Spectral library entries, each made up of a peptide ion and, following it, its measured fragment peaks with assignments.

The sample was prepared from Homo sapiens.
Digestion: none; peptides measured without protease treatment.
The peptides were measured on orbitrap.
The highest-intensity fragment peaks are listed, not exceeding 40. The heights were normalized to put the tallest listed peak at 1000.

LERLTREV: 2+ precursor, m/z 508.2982
129.103=42
215.139=52 = a2+
229.119=21 = y2-H2O+
243.135=24 = b2+
399.236=26 = b3+
402.192=25
504.278=34 = y4+
613.367=18 = b5+
617.363=79 = y5+
630.396=28
639.359=21
657.369=38
672.325=34
674.395=46
700.322=28
714.416=17
724.449=15
727.447=20
741.474=22 = a6+
752.443=71 = b6-NH3+
756.438=92 = y6-NH3+
768.401=15
769.469=63 = b6+
773.468=79 = y6+
786.411=29
787.479=149
853.492=36
867.474=23
870.518=40
872.494=16
881.486=71 = b7-NH3+
885.481=129 = y7-NH3+
898.496=30
902.508=19 = y7+
916.522=873
956.542=22
971.567=24
980.551=31
998.566=39
1015.591=1000 = p+
Posterior probability: 85%
Alternative assignments: IERLTREV 15%

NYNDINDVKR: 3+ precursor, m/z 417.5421
120.081=1000
129.103=707
131.071=65
133.086=136
136.076=371 = imm Y
158.093=96 = y1-NH3+
175.119=416 = y1+
177.113=50
182.082=58
183.113=119
189.087=55
201.124=146
217.083=146
221.129=52
244.214=124
245.078=48
250.120=55 = a2+
257.198=70
310.177=58
341.146=69
346.123=54
351.208=120
391.108=87
400.214=62
402.283=88 = y3+
433.219=50
438.271=56
450.247=84
478.245=73
517.313=49 = y4+
579.292=59
589.322=153
602.401=77
631.354=184 = y5+
705.418=296
744.438=53 = y6+
759.356=61
801.470=63
816.450=199
1003.428=73
Posterior probability: 99%